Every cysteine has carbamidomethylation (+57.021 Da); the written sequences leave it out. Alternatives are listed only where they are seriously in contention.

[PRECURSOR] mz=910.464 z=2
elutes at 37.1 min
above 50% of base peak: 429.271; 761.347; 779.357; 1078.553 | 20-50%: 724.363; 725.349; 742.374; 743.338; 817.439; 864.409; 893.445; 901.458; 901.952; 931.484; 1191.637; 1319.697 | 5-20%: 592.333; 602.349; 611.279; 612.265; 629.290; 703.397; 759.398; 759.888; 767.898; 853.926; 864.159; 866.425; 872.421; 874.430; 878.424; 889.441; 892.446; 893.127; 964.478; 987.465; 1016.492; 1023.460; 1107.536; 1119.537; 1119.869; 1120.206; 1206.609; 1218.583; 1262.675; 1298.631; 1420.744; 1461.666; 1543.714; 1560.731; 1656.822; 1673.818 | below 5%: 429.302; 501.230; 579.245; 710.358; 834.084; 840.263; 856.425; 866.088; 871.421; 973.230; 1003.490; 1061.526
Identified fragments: 602.349 y5; 703.397 y6 +T; 817.439 y7 +N; 931.484 y8 +N; 1078.553 y9 +F; 1191.637 y10 +I; 1262.675 y11 +A; 1319.697 y12 +G; 1420.744 y13 +T; 767.898 y14²⁺ +N; 501.230 b5; 629.290 b7 +GA; 742.374 b8 +I; 889.441 b9 +F; 1003.490 b10 +N; 1218.583 b12 +NT; 1461.666 b14 +NE; 1560.731 b15 +V; 1673.818 b16 +L; 1061.526 y9-NH3; 611.279 b7-H2O; 612.265 b7-NH3; 724.363 b8-H2O; 725.349 b8-NH3; 872.421 b9-NH3; 1543.714 b15-NH3; 901.458 parent-H2O²⁺; 901.952 parent-NH3²⁺
Proposed peptide: DAVNTGAIFNNTNEVLK, probability 0.99
Formula: C78H126N22O28
Monoisotopic mass: 1818.9112 Da
Explained intensity: 50%

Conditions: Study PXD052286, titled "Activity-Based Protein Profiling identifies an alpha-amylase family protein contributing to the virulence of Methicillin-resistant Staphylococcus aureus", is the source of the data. The sample analysed here came from Staphylococcus aureus. Conditions of this sample: strain: USA300 JE2; material: cells; medium: tryptic soy agar with 100 mM MgCl2; time: 24 h growth; extract: streptavidin enrichment of probe-labelled proteins. Enzyme used for proteolysis: trypsin. Instrument: LTQ Orbitrap, CID.